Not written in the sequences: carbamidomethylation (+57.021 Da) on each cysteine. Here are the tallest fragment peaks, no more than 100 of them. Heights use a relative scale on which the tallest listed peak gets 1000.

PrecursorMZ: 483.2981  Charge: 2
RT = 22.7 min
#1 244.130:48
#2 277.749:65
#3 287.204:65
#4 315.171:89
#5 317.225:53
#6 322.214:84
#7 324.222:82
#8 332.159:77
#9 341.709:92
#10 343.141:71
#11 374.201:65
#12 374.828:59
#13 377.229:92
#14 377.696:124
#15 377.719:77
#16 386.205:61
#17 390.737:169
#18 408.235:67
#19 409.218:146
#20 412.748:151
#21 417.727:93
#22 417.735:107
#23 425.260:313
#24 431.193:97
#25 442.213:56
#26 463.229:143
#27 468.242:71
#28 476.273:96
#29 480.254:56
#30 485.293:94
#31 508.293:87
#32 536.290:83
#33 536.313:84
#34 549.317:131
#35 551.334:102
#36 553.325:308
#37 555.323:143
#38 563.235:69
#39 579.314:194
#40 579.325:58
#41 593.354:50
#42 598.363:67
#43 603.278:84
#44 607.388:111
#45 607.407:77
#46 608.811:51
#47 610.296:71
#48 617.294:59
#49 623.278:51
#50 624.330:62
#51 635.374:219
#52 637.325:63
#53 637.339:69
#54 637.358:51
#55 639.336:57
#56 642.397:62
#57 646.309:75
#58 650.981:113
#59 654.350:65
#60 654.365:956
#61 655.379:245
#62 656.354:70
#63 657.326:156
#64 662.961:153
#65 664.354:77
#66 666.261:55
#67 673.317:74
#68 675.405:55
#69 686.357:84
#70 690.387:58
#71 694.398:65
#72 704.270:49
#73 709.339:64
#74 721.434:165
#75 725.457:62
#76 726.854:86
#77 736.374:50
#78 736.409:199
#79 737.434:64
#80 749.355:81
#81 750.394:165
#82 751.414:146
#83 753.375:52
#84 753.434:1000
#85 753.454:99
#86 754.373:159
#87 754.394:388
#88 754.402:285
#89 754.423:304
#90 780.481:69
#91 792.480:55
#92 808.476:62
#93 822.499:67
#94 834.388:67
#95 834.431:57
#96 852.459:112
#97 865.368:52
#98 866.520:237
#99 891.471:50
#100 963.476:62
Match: VIVTQLHR
Match confidence: very strong
Modified residues: none
Formula: C43H76N14O11
Calculated monoisotopic mass: 964.5818 Da
Matched intensity: 28%
Bonds covered: 5 of 7
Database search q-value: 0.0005
Measured neutral mass: 964.582 Da
Stretches of unproven order: L6-R8
Peak assignments: [(377.229, "y6 2+"), (408.235, "y3-NH3"), (425.260, "y3"), (480.254, "internal TQLH"), (536.290, "y4-NH3"), (553.325, "y4"), (637.339, "y5-NH3"), (654.365, "y5"), (736.409, "y6-NH3"), (753.434, "y6"), (866.520, "y7")]

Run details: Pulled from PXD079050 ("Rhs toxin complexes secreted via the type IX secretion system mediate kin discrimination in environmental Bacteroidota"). The biological material was derived from Chryseobacterium nematophagum. Recorded for this sample: material: culture supernatant (secreted proteins); genotype: wild type; time: overnight culture; extract: TCA precipitation. Peptides were generated by digestion with trypsin. Instrument for these spectra: timsTOF HT.